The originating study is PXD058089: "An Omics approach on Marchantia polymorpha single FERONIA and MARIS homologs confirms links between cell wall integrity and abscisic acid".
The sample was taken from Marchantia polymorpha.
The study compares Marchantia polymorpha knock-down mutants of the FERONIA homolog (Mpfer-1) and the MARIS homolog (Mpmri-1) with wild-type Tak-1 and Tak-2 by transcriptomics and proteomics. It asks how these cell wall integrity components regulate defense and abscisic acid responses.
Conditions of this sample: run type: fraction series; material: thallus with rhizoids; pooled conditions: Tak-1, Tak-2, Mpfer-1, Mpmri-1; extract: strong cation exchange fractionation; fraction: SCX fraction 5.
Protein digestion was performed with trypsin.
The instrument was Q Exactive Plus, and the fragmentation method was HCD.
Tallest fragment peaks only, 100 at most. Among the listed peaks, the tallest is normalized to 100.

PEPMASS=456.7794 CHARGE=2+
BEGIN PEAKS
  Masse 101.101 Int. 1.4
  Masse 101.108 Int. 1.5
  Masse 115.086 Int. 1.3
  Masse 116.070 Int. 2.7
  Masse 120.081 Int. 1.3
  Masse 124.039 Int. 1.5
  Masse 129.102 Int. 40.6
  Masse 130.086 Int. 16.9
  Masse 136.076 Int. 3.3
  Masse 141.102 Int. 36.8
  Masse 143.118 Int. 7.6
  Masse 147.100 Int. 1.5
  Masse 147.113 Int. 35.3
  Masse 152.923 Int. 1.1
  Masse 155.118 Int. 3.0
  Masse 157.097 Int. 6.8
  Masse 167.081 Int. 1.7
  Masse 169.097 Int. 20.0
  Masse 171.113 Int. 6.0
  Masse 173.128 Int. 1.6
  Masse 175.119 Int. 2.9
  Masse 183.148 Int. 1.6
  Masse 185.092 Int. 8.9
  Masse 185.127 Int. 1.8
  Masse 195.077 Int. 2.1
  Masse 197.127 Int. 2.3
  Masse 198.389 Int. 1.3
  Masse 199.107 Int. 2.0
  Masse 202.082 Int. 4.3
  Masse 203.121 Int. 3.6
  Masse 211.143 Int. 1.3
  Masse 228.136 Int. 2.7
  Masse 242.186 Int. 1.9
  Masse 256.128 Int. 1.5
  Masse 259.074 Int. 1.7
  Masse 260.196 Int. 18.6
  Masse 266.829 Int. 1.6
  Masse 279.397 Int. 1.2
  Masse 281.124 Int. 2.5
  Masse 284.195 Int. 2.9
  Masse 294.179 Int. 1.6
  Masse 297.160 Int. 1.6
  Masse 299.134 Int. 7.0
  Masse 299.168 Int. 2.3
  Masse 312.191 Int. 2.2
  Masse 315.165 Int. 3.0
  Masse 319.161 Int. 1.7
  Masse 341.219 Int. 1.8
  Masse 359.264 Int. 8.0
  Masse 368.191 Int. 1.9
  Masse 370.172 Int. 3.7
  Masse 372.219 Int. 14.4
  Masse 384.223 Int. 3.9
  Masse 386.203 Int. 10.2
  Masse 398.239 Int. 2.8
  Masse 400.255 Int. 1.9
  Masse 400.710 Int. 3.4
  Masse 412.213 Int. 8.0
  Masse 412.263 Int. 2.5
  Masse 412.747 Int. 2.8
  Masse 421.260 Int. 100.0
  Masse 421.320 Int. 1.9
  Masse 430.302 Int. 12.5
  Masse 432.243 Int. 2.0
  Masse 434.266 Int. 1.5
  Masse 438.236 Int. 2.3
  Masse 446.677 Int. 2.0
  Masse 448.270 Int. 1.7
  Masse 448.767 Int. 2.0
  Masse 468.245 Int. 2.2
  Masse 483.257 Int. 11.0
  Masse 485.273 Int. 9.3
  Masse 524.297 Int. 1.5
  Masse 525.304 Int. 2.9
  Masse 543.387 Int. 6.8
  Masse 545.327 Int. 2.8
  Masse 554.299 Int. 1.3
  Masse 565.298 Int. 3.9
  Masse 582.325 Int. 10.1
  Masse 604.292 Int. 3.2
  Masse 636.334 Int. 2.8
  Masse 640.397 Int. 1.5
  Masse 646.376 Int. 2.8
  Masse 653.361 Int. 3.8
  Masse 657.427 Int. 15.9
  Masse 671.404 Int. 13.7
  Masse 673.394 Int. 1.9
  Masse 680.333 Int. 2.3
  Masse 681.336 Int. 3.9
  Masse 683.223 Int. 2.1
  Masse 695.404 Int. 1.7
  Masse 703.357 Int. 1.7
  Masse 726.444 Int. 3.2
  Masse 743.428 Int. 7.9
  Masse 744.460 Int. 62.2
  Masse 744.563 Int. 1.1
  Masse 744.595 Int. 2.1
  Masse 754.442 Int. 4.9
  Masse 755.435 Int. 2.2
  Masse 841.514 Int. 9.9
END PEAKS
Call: APSNIAVIK, probability 0.99
Modifications: none | Molecular formula: C41H73N11O12 | Monoisotopic mass: 911.5440 Da | Mass error: +0.3 ppm | Bonds covered: 8 of 8 | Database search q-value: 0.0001 | Protein: Diphosphomevalonate decarboxylase (AXG93_1154s1720, A0A176WRG8) | Taxon: Marchantia polymorpha
Assigned peaks:
101.108,immonium K
129.102,y1-H2O
130.086,y1-NH3
141.102,a2
143.118,internal-AV-CO
147.113,y1
157.097,internal-PS-CO
167.081,internal-PS-H2O
169.097,b2
171.113,internal-AV
185.092,internal-PS
185.127,internal-IA
202.082,internal-SN
228.136,a3
242.186,y2-H2O
256.128,b3
260.196,y2
281.124,internal-PSN-H2O
284.195,internal-IAV
299.134,internal-PSN
299.168,internal-NIA
315.165,internal-SNI
359.264,y3
370.172,b4
386.203,internal-SNIA
398.239,internal-NIAV
412.747,y8-NH3++
421.260,y8++
430.302,y4
448.270,precursor-NH3++
483.257,b5
543.387,y5
554.299,b6
582.325,internal-PSNIAV
636.334,b7-NH3
640.397,y6-NH3
653.361,b7
657.427,y6
726.444,y7-H2O
744.460,y7
841.514,y8